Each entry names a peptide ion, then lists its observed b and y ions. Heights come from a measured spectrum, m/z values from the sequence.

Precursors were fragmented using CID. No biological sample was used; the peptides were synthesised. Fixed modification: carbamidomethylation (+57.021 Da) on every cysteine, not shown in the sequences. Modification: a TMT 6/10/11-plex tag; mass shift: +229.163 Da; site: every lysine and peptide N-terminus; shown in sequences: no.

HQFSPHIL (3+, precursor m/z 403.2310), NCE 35
245.186/70 = y2
248.147/90 = b2++
283.668/10 = y5++
321.682/250 = b3++
357.203/30 = y6++
365.198/50 = b4++
367.229/170 = b1
382.245/50 = y3
413.724/10 = b5++
421.232/30 = y7++
479.298/60 = y4
482.254/999 = b6++
495.288/40 = b2
538.796/50 = b7++
566.330/50 = y5
713.398/30 = y6
729.388/20 = b4

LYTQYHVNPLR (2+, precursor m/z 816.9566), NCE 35
343.254/410 = b1
368.217/84 = y6++
385.256/221 = y3
499.299/263 = y4
506.318/337 = b2
513.778/21 = y8++
518.277/263 = b6++
564.301/42 = y9++
567.811/116 = b7++
598.367/221 = y5
607.365/189 = b3
624.832/589 = b8++
645.833/53 = y10++
673.359/189 = b9++
729.901/326 = b10++
735.426/883 = y6
898.487/999 = y7
1026.548/305 = y8
1035.546/505 = b6
1127.596/610 = y9
1134.615/410 = b7
1248.657/515 = b8
1290.659/894 = y10
1345.710/32 = b9
1458.794/189 = b10

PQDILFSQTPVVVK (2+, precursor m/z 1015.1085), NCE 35
376.276/322 = y1
455.282/75 = b2
475.344/247 = y2
570.308/999 = b3
574.413/236 = y3
673.481/43 = y4
683.393/408 = b4
770.534/666 = y5
787.971/43 = y12++
796.477/516 = b5
871.581/269 = y6
943.545/483 = b6
999.640/86 = y7
1030.577/118 = b7
1086.672/365 = y8
1158.636/226 = b8
1233.740/322 = y9
1259.683/398 = b9
1346.824/258 = y10
1356.736/21 = b10
1455.804/129 = b11
1459.909/354 = y11
1554.873/150 = b12
1574.936/54 = y12
1653.941/150 = b13

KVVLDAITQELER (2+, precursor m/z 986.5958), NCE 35
417.246/60 = y3
542.860/80 = b6++
546.288/20 = y4
587.428/270 = b1
599.402/50 = b7++
643.851/20 = y11++
649.926/30 = b8++
674.347/30 = y5
686.497/160 = b2
713.955/100 = b9++
775.394/70 = y6
778.477/160 = b10++
785.565/210 = b3
835.019/40 = b11++
888.479/50 = y7
898.649/190 = b4
899.540/190 = b12++
959.516/999 = y8
1013.676/849 = b5
1074.543/90 = y9
1084.713/90 = b6
1187.627/120 = y10
1197.797/110 = b7
1286.695/140 = y11
1298.845/40 = b8
1385.763/180 = y12
1426.903/30 = b9
1555.946/50 = b10
1669.030/20 = b11
1798.073/90 = b12

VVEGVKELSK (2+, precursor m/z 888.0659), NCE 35
329.239/280 = b1
376.276/999 = y1
428.307/290 = b2
463.308/340 = y2
531.850/230 = y5++
535.852/80 = b6++
557.350/470 = b3
576.392/649 = y3
581.384/100 = y6++
600.374/290 = b7++
609.895/989 = y7++
614.371/330 = b4
656.916/170 = b8++
674.416/290 = y8++
700.432/160 = b9++
705.434/440 = y4
713.440/380 = b5
723.950/779 = y9++
1062.692/619 = y5
1070.697/380 = b6
1161.761/120 = y6
1199.740/470 = b7
1218.782/969 = y7
1312.824/370 = b8
1347.825/420 = y8
1399.856/230 = b9
1446.893/629 = y9

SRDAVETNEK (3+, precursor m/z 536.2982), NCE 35
237.155/89 = b2++
253.163/51 = y2++
294.669/721 = b3++
310.184/38 = y3++
317.202/63 = b1
330.187/139 = b4++
360.708/89 = y4++
376.276/569 = y1
379.722/164 = b5++
425.229/101 = y5++
444.243/999 = b6++
473.303/202 = b2
474.764/215 = y6++
494.767/392 = b7++
505.318/885 = y2
510.282/329 = y7++
551.788/177 = b8++
567.796/51 = y8++
588.330/190 = b3
616.309/392 = b9++
619.361/443 = y3
645.846/76 = y9++
659.367/291 = b4
720.409/569 = y4
758.436/126 = b5
849.452/76 = y5
887.478/114 = b6
948.520/38 = y6
988.526/25 = b7
1019.557/190 = y7
1102.569/13 = b8

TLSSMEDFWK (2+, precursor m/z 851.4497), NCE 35
331.218/130 = b1
376.276/220 = y1
444.302/160 = b2
531.334/130 = b3
562.355/190 = y2
618.366/110 = b4
686.344/10 = y9++
709.423/999 = y3
749.406/110 = b5
824.450/210 = y4
878.449/190 = b6
953.493/120 = y5
993.476/919 = b7
1084.533/110 = y6
1140.544/180 = b8
1171.566/180 = y7
1258.598/260 = y8
1326.624/130 = b9
1371.682/160 = y9

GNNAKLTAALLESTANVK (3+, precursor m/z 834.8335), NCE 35
376.276/240 = y1
472.290/50 = b5++
475.344/90 = y2
489.277/30 = y7++
515.278/40 = b3
528.832/70 = b6++
545.819/10 = y8++
579.356/140 = b7++
586.315/20 = b4
589.387/240 = y3
602.361/20 = y9++
614.874/300 = b8++
637.880/10 = y10++
650.393/460 = b9++
660.424/260 = y4
673.398/30 = y11++
706.935/999 = b10++
723.922/30 = y12++
761.472/210 = y5
763.477/749 = b11++
780.464/30 = y13++
827.998/20 = b12++
848.504/270 = y6
871.514/310 = b13++
922.038/150 = b14++
943.573/60 = b5
957.557/140 = b15++
959.093/100 = y14++
977.547/260 = y7
994.611/20 = y15++
1014.578/270 = b16++
1051.633/20 = y16++
1056.657/20 = b6
1064.112/420 = b17++
1090.631/160 = y8
1108.654/20 = y17++
1157.704/30 = b7
1203.715/70 = y9
1228.741/20 = b8
1274.752/40 = y10
1299.779/20 = b9
1345.789/10 = y11
1446.837/10 = y12

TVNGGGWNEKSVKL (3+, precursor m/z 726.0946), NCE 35
331.218/200 = b1
430.286/266 = b2
489.360/400 = y2
516.863/666 = y5++
544.329/266 = b3
581.384/133 = y6++
588.428/266 = y3
601.351/133 = b4
638.405/466 = y7++
658.372/333 = b5
675.460/866 = y4
715.394/200 = b6
751.412/400 = b10++
759.956/133 = y9++
788.467/266 = y10++
794.928/400 = b11++
816.977/333 = y11++
844.462/266 = b12++
873.999/999 = y12++
901.473/200 = b7
923.533/799 = y13++
1015.516/200 = b8
1032.718/133 = y5
1144.558/266 = b9
1161.761/133 = y6
1275.804/67 = y7

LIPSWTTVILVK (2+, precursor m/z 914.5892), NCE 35
343.254/300 = b1
376.276/150 = y1
456.338/450 = b2
475.344/70 = y2
588.428/120 = y3
640.423/40 = b4
686.924/20 = y10++
701.512/140 = y4
743.466/20 = y11++
800.581/50 = y5
826.502/40 = b5
901.628/40 = y6
927.550/20 = b6
1002.676/80 = y7
1028.598/30 = b7
1127.666/80 = b8
1188.755/40 = y8
1240.750/100 = b9
1275.787/40 = y9
1353.834/90 = b10
1372.840/999 = y10
1452.903/110 = b11
1485.924/110 = y11

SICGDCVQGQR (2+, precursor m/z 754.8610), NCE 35
303.178/10 = y2
317.202/190 = b1
360.199/50 = y3
430.286/190 = b2
431.695/20 = y7++
488.258/70 = y4
587.326/40 = y5
590.317/150 = b3
647.338/70 = b4
747.357/999 = y6
762.365/829 = b5
862.384/40 = y7
919.405/200 = y8
922.396/170 = b6
1021.464/230 = b7
1079.436/340 = y9
1149.523/260 = b8
1192.520/200 = y10
1206.544/60 = b9
1334.603/140 = b10

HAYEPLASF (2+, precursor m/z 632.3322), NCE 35
253.118/105 = y2
324.155/32 = y3
365.690/32 = b4++
367.229/21 = b1
414.216/326 = b5++
437.239/11 = y4
438.266/32 = b2
470.758/631 = b6++
506.277/999 = b7++
534.292/410 = y5
549.793/799 = b8++
601.330/337 = b3
663.335/53 = y6
730.372/694 = b4
826.398/11 = y7
827.425/21 = b5
940.509/210 = b6
1011.546/221 = b7
1098.578/21 = b8

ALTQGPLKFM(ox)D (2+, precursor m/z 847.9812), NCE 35
414.291/200 = b2
515.339/200 = b3
634.411/999 = b8++
643.398/599 = b4
700.419/400 = b5
707.945/599 = b9++
781.462/599 = b10++
995.543/200 = y6
1052.565/400 = y7
1281.671/200 = y9

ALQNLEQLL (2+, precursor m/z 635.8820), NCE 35
245.186/167 = y2
373.245/167 = y3
502.287/167 = y4
542.350/83 = b3
656.393/83 = b4
769.477/583 = b5
898.520/500 = b6
1026.578/999 = b7